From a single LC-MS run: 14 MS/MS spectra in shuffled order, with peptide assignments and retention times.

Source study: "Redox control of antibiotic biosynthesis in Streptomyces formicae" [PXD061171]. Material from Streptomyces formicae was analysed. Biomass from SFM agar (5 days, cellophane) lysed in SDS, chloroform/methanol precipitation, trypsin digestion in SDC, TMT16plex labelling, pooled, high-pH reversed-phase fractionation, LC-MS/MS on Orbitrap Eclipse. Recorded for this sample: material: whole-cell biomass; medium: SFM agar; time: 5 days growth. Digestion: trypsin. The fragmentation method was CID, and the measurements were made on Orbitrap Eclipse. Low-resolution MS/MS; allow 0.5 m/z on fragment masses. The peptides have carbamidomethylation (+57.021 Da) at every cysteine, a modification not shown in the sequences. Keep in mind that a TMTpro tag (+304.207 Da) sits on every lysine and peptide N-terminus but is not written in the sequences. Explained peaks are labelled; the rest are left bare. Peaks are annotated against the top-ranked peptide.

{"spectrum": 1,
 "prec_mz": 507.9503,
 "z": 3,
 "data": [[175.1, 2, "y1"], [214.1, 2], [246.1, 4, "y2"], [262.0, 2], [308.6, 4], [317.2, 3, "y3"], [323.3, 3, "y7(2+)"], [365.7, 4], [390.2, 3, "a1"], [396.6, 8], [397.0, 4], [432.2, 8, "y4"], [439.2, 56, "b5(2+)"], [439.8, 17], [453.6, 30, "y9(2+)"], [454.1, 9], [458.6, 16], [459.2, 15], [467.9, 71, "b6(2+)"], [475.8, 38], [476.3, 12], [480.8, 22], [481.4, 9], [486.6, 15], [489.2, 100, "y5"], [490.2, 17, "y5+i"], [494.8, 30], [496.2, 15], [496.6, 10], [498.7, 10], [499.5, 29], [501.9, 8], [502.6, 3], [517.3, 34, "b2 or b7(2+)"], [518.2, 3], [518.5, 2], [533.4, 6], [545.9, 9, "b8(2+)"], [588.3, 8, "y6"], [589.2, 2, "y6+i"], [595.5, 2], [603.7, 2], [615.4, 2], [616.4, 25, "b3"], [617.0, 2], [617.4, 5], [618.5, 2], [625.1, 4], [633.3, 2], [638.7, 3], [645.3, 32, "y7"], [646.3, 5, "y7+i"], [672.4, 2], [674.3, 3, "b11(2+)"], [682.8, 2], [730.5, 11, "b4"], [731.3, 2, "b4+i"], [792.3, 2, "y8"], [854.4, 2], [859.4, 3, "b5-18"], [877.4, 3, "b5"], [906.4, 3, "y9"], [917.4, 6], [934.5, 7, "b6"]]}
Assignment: IVVNM(+15.99)GVGDAAR - very high
Recorded at 55.3 min

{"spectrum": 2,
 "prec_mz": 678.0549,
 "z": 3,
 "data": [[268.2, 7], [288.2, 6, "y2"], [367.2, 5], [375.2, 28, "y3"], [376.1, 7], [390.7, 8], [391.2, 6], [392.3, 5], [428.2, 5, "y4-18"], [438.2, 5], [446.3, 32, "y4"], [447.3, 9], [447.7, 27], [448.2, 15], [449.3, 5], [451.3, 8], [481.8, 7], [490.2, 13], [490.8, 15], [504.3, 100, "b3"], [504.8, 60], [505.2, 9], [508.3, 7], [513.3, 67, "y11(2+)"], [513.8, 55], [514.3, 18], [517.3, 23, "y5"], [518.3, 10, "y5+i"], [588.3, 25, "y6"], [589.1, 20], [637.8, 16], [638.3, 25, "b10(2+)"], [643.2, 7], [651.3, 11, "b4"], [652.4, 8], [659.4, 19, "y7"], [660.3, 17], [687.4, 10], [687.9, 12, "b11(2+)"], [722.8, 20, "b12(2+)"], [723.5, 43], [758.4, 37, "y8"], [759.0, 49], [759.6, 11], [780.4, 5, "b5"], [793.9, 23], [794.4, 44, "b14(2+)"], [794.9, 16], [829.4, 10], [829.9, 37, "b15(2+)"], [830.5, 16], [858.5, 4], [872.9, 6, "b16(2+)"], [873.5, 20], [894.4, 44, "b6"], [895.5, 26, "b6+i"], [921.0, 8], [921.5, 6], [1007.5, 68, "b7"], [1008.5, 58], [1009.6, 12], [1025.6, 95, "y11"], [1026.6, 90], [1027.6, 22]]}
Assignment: AAGFENIPAVVAAAASLR - very high
Recorded at 101.1 min

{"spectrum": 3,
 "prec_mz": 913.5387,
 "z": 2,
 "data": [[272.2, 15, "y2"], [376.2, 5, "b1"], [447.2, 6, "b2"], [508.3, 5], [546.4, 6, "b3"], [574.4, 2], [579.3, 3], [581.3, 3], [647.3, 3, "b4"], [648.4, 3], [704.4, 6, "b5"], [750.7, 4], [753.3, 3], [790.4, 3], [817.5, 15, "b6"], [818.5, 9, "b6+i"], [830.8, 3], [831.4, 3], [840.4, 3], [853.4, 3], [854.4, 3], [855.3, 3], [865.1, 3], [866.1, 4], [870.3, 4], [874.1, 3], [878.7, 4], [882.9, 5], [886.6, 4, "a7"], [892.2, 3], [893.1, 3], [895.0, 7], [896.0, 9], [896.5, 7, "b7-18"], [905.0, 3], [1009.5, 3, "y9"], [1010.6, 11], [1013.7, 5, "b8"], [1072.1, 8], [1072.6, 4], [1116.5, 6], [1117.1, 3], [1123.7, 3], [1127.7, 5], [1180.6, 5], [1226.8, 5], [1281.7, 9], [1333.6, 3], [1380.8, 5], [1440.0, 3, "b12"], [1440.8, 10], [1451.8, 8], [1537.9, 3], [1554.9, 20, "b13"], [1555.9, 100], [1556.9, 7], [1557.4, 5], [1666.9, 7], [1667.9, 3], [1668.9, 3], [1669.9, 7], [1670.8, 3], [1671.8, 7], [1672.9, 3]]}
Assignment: AAVTGLPVLVVDDPR - very high
Recorded at 86.6 min

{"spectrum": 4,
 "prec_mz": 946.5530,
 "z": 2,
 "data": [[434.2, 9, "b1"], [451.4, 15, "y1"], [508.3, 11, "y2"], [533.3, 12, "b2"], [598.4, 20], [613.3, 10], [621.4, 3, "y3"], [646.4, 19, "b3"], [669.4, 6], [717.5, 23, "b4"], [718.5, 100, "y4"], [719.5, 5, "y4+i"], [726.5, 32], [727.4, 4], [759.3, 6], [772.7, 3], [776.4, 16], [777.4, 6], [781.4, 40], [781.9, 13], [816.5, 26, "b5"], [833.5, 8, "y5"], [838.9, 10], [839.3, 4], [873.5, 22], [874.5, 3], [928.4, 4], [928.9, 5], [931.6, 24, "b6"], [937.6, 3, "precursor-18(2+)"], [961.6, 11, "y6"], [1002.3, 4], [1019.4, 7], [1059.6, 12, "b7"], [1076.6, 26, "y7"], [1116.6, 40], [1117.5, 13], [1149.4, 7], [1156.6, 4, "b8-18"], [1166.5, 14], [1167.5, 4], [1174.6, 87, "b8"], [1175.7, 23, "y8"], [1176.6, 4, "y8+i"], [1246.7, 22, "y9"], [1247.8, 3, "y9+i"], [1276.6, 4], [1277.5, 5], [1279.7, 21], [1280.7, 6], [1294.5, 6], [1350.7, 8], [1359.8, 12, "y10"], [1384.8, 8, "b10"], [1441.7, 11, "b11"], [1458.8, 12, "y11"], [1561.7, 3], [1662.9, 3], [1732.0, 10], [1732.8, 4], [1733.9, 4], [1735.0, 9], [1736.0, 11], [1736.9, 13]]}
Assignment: EVIAVDQDPLGK - very high
Recorded at 74.4 min

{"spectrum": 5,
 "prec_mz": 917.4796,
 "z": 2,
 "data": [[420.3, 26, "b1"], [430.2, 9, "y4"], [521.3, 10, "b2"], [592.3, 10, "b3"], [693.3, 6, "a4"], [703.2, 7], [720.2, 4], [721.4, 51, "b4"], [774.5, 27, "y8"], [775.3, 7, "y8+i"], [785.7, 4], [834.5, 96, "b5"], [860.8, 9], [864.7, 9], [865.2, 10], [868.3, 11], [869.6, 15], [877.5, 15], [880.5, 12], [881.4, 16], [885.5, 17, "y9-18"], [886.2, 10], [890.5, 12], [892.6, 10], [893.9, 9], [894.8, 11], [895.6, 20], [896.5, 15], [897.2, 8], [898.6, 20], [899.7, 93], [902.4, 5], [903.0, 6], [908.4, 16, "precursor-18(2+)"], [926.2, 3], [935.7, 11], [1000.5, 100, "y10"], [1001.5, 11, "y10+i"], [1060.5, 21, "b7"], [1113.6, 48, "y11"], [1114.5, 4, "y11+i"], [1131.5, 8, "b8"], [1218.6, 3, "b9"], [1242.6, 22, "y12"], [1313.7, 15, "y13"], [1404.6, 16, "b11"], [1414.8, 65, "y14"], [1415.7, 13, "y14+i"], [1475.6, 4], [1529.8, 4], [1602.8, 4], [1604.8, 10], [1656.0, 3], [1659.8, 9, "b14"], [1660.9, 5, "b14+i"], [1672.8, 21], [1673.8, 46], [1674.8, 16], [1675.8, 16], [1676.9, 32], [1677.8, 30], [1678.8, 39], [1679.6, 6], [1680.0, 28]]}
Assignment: DTAELPEASGEAIAR - very high
Recorded at 59.8 min

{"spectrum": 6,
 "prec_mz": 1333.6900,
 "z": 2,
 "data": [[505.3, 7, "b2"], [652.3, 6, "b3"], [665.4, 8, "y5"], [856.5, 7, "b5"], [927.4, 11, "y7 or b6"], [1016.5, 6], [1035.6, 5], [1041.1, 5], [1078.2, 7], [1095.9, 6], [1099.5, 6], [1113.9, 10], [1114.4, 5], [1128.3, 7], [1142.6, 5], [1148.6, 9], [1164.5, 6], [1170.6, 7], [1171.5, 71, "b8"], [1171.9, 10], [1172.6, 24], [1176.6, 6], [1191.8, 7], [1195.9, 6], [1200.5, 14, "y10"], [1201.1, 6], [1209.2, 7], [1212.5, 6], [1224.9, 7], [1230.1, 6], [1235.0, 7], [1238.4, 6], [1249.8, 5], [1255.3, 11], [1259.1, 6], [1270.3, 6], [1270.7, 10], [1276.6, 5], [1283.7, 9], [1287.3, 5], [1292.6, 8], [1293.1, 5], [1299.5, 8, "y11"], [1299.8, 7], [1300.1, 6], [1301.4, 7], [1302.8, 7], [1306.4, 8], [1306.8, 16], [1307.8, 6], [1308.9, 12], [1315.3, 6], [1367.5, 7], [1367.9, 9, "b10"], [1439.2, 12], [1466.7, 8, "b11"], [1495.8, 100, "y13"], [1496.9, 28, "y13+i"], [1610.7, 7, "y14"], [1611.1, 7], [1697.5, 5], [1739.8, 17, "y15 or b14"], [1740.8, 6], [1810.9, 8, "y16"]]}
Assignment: TVFGFAEDPVVSADFDYLTLR - very high
Recorded at 106.0 min

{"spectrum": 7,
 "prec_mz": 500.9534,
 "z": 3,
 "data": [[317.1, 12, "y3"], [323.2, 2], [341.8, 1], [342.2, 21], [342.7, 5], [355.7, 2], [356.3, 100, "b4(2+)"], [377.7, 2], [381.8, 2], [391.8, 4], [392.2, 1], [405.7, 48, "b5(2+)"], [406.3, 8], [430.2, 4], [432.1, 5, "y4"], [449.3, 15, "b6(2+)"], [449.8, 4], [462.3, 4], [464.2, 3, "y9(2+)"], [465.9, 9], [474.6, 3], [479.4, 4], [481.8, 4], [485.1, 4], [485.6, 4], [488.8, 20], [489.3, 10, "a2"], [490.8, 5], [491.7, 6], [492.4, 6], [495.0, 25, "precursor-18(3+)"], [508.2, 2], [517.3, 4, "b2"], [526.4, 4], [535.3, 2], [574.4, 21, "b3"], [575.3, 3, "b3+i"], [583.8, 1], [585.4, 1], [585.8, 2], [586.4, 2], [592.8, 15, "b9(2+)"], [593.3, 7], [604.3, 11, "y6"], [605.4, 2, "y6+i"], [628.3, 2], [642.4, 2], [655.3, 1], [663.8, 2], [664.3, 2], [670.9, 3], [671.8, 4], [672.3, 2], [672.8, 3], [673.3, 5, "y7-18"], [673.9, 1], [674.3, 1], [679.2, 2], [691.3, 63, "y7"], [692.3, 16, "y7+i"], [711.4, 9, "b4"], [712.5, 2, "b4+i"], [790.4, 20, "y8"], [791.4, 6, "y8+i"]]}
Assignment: VIGHVSTADAAR - very high
Recorded at 46.8 min

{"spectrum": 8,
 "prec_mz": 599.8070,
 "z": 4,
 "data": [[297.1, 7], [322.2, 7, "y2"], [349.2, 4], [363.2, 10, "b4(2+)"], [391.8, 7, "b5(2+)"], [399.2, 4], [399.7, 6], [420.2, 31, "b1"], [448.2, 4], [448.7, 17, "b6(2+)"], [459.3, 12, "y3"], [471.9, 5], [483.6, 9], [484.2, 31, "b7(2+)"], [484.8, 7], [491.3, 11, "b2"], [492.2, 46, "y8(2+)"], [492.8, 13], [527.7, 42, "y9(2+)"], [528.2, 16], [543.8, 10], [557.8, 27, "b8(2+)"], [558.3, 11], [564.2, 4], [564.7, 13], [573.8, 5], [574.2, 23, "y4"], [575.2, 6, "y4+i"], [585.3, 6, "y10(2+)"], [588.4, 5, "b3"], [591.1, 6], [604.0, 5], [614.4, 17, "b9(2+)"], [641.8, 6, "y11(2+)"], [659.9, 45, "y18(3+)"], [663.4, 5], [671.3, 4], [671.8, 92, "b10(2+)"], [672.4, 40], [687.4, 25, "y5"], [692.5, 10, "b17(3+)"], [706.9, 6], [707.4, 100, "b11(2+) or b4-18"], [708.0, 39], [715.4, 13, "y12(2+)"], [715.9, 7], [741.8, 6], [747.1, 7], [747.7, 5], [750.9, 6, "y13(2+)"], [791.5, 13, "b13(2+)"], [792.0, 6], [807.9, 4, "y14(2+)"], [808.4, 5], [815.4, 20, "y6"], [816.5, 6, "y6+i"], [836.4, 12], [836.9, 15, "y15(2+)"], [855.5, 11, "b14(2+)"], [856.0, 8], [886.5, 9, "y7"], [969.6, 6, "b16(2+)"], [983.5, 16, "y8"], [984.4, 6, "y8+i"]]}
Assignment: DAPHGNAFIDAPAQLDHFR - very high
Recorded at 69.7 min

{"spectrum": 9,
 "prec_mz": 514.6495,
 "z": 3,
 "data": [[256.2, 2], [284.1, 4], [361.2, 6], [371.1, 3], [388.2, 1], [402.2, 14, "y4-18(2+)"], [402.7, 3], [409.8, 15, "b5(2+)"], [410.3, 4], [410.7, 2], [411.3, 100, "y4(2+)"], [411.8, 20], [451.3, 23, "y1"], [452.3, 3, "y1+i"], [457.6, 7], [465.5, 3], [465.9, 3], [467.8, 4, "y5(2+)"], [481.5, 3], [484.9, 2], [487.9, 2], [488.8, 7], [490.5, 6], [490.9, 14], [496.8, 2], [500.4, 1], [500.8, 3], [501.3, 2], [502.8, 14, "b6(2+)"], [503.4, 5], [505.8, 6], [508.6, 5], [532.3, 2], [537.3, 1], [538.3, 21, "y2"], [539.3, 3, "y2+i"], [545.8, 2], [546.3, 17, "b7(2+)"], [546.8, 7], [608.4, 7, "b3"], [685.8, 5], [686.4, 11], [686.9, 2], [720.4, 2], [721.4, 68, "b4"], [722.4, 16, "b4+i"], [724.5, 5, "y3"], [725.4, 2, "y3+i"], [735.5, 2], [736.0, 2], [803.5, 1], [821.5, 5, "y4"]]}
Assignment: GVFLPWSK - very high
Recorded at 89.3 min

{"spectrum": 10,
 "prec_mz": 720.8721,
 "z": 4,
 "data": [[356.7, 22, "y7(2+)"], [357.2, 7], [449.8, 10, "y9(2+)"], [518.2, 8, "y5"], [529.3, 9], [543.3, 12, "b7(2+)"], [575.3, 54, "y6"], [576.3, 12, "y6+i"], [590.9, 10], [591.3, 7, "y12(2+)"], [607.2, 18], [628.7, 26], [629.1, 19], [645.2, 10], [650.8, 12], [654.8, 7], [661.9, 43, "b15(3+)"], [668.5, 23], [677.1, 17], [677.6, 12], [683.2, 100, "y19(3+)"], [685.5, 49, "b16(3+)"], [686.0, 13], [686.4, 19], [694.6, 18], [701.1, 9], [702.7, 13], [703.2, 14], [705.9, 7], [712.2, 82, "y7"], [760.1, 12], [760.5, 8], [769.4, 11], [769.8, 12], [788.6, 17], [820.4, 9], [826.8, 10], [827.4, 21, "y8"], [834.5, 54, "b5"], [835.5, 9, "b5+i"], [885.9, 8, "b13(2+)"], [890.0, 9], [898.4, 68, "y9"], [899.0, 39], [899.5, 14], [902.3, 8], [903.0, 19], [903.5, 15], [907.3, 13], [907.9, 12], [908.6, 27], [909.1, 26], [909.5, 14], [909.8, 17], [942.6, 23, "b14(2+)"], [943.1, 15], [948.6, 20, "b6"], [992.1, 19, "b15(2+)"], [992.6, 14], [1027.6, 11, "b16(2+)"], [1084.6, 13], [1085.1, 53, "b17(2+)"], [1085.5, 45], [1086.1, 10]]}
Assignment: VSVEDNHPYRPTALVADHGQTGGR - very high
Recorded at 51.6 min

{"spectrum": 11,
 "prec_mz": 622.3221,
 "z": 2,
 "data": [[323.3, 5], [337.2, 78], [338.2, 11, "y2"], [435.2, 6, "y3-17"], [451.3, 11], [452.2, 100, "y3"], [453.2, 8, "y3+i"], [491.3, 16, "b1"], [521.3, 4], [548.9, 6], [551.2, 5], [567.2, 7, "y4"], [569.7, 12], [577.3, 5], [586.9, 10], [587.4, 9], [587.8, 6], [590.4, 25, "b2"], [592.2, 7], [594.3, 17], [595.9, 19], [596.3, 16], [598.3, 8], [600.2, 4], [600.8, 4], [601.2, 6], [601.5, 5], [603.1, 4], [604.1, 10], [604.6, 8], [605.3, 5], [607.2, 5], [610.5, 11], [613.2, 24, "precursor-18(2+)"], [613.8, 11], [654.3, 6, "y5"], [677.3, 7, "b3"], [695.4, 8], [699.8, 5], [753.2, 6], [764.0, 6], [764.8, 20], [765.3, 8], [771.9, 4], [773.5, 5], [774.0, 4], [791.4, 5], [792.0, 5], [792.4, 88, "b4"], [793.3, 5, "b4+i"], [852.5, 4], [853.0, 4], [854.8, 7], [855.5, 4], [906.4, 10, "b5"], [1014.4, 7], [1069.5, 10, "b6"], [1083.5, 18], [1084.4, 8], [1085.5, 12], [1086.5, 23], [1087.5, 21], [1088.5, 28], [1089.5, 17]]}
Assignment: WVSDNYR - very high
Recorded at 55.8 min

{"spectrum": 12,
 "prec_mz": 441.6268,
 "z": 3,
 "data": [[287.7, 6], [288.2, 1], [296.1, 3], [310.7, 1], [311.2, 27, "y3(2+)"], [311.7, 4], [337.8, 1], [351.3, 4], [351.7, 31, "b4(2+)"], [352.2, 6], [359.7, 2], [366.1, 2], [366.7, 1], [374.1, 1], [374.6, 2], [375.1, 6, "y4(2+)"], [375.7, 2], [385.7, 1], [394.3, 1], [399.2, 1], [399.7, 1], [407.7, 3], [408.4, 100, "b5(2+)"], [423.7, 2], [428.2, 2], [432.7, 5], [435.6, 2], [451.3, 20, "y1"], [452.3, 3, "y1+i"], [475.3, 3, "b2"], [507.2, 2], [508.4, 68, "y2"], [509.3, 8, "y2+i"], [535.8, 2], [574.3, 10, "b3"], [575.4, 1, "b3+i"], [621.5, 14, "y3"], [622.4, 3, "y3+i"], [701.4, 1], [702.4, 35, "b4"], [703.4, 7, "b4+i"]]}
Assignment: LGVQLGK - very high
Recorded at 66.6 min

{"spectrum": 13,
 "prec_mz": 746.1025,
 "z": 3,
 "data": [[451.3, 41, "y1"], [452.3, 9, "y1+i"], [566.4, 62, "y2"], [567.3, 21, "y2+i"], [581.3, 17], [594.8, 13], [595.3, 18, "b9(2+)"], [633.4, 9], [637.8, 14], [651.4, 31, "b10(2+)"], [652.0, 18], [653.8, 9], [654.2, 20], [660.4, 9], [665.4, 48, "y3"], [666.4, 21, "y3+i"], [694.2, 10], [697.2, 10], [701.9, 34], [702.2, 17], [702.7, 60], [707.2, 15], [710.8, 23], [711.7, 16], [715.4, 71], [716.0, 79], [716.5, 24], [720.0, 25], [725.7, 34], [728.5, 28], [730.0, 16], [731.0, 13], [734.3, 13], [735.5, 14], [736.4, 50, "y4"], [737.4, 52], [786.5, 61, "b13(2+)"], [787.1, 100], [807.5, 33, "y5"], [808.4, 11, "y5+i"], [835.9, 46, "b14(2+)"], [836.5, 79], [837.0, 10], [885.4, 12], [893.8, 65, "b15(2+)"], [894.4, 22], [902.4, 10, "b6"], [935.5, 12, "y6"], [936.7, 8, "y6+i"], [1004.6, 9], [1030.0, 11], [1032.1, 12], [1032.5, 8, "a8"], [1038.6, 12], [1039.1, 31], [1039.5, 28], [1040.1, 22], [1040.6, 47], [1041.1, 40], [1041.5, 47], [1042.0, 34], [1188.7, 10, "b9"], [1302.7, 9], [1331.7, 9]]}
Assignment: ARAEGLTGQLQAAVDK - very high
Recorded at 67.7 min

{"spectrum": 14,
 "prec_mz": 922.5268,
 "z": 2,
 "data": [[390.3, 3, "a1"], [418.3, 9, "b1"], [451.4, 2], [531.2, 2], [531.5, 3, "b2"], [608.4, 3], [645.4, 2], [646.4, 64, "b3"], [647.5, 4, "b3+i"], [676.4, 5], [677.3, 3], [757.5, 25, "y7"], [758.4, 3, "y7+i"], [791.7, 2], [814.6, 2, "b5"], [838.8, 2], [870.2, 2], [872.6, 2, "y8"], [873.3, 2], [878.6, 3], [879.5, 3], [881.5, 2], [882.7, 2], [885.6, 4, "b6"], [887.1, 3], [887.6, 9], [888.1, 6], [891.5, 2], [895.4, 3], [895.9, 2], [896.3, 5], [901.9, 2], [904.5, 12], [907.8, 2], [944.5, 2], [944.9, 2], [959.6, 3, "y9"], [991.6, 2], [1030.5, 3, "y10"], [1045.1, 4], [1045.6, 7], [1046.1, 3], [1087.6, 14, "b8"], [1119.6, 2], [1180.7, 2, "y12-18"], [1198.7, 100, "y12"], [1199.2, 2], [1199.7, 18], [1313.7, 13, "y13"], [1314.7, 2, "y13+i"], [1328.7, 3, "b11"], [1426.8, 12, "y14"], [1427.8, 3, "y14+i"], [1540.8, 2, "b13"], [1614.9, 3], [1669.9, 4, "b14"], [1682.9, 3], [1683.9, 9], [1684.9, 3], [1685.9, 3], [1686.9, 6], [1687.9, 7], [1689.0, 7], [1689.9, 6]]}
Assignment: LLDPAASDGALLVER - very high
Recorded at 86.4 min